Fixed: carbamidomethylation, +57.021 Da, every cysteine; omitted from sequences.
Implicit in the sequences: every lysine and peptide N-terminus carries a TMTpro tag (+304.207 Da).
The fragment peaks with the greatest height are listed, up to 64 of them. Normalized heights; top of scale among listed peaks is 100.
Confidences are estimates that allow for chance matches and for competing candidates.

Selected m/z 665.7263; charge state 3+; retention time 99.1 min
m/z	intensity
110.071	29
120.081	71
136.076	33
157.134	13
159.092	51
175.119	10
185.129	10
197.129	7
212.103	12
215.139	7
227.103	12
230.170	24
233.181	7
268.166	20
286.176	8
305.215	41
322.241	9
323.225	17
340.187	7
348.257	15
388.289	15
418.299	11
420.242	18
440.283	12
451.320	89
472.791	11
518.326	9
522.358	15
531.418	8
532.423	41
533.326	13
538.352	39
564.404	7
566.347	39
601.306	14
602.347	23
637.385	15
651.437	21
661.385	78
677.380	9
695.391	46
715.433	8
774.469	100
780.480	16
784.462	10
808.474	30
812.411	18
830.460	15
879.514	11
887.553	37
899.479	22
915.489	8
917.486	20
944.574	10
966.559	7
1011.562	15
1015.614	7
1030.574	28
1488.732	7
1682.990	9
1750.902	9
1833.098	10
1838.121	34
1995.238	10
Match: N[+0.9840]LQLLGATAIEDK - 0.99
Modifications: deamidation on N1 | Error: +1.3 ppm | Explained intensity: 42% | Cleavages seen: 12 of 12 | Neutral mass: 1994.157 Da | Residues whose order the peaks leave open: none
Peak identities:
451.320: y1
566.347: y2
695.391: y3
808.474: y4
879.514: y5
420.242: b1
533.326: b2
661.385: b3
774.469: b4
887.553: b5
944.574: b6
1015.614: b7
677.380: y3-H2O
602.347: y9-H2O^2+
268.166: int(TAI-H2O)
286.176: int(TAI)
305.215: intact tag

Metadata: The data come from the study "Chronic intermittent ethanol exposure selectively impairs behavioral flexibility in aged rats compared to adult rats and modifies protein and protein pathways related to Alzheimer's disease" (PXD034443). organism=Rattus norvegicus. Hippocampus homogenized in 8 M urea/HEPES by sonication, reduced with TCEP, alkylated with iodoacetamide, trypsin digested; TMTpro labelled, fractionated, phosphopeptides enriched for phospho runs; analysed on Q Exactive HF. Sample conditions: material: hippocampus; time: young adult (8 weeks old at start); tmt mix: ethanol gavage and water gavage rats; fraction: 4. enzyme=trypsin. Instrument: Q Exactive HF.